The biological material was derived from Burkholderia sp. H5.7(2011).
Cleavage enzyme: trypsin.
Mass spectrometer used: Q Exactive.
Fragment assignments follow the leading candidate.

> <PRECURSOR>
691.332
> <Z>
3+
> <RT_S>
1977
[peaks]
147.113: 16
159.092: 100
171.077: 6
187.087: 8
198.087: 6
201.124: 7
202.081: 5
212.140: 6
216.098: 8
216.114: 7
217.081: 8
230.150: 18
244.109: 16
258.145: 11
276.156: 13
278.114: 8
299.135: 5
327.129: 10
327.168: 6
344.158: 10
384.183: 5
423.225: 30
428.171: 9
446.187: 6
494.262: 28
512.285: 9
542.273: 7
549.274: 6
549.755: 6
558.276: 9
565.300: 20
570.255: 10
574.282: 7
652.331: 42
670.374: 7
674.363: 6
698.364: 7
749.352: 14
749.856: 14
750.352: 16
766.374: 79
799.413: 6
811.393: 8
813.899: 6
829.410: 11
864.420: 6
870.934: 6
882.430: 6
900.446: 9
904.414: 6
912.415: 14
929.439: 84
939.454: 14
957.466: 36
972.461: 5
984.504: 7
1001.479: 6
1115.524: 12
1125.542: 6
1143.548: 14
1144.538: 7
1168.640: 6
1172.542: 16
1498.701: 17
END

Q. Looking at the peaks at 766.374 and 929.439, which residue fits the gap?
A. Gap: 163.065 | Match: tyrosine (Y) | Residue mass: 163.063

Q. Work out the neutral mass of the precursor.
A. It comes to 2070.974 Da, via (m/z − 1.00728) × 3.

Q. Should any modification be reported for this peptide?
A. No, nothing to report.

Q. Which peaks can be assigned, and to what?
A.
imm(W)	159.09
y8	929.44
y7	766.37
y6	652.33
b11	957.47
y3	423.23
y4	494.26
y5	565.30
int TK	230.15
y14	1498.70
y14²⁺ isotope	750.35
int GW	244.11
y10	1172.54
y1	147.11
y14²⁺	749.86
b11-H2O	939.45
b12	1143.55
y7-NH3	749.35
y8-NH3	912.42
y2	276.16
y9	1115.52
b9	829.41
y2-H2O	258.15
b4-H2O	327.13
int NSAA	344.16
b10	900.45
b9-H2O	811.39
b3	216.10
int SE	217.08
int YN	278.11
int GW-CO	216.11
b6	574.28
y15²⁺	813.90
y9-NH3²⁺	549.76
b5	446.19
y16²⁺	864.42
b7-H2O²⁺	327.17
b3-H2O	198.09
b10-H2O	882.43
b12-H2O	1125.54
int TK-H2O	212.14
y18²⁺	972.46
int NS	202.08

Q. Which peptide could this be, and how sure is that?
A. AGSETKPGTAGWYNSAAFEK - 0.99

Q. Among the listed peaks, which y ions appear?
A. y1, y2, y3, y4, y5, y6, y7, y8, y9, y10, y14, y15, y16 and y18.

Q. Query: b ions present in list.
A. b3, b5, b6, b9, b10, b11 and b12.

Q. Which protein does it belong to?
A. Enoyl-[acyl-carrier-protein] reductase [NADH] (fabV, A0AAQ0F9U3, Burkholderia cepacia), residues 77 to 96 (not unique: other genes encoding it, 1).

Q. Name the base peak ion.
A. Ion: imm(W). m/z: 159.092. Corresponds to the immonium ion of tryptophan.